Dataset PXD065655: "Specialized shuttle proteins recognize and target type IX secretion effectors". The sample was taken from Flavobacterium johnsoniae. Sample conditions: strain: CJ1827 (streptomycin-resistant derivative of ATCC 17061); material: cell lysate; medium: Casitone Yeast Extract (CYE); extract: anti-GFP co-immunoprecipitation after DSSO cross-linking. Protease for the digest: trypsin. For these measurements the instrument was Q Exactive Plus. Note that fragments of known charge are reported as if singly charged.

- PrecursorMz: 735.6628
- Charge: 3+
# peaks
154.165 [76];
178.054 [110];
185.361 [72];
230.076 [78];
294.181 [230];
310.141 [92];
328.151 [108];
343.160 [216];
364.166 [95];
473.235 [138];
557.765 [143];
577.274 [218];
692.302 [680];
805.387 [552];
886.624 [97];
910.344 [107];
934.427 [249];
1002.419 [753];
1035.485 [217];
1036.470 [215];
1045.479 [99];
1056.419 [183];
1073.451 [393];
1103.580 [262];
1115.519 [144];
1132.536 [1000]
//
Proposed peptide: KSDAANENGDAPTEIDVNGC[Carbamidomethyl]K
Assignment confidence: 0.90
Lower-ranked matches: nothing close
Modified residues: carbamidomethylation on C20
Formula: C87H141N27O38S
Monoisotopic mass: 2203.9652 Da
Mass error: +0.6 ppm
Explained intensity: 76%
Bonds covered: 9 of 20
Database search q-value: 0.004
Organism: Flavobacterium johnsoniae
Termini: one end was not made by the enzyme
Residues whose order the peaks leave open: K1-A5, N6-D10, V17-N18, G19-K21
Explained peaks: 364.17: y3; 577.27: y5; 692.30: y6; 805.39: y7; 934.43: y8; 1035.49: y9; 1132.54: y10; 473.24: b5; 1002.42: b10; 1073.45: b11; 1115.52: y10-NH3; 557.77: y10-H2O^2; 1056.42: b11-NH3; 310.14: internal-PTE-H2O; 328.15: internal-PTE